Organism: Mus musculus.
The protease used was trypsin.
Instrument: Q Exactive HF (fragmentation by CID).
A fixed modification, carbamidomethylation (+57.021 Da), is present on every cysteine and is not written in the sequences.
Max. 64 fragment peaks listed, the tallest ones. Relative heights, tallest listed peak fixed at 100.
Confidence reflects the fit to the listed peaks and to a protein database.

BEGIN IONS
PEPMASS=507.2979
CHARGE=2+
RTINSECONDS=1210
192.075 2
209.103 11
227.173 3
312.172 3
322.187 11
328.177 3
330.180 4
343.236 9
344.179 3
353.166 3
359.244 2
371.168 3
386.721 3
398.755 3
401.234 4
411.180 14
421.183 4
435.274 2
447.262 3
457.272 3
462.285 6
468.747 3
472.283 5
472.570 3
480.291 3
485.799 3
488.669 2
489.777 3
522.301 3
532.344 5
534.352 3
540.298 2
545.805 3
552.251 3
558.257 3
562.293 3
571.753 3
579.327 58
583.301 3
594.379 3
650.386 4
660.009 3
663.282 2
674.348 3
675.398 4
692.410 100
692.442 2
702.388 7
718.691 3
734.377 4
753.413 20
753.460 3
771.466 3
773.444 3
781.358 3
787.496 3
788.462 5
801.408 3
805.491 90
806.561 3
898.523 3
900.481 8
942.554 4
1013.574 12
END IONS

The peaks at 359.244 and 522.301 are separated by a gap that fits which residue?
The peaks are 163.057 apart, matching tyrosine (Y) with residue mass 163.063.

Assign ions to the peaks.
- y6, 692.410
- y7, 805.491
- y5, 579.327
- b2, 209.103
- b3, 322.187
- y7-NH3, 788.462
- y8, 942.554
- y4, 522.301
- internal ILGY, 447.262
- y5-NH3, 562.293
- b6²⁺, 328.177
- b4, 435.274
- y3, 359.244

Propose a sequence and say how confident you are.
AHILGYLAR
Confidence: confident, 99%

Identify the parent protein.
Unconventional myosin-X (Myo10, F8VQB6), residues 751 to 759.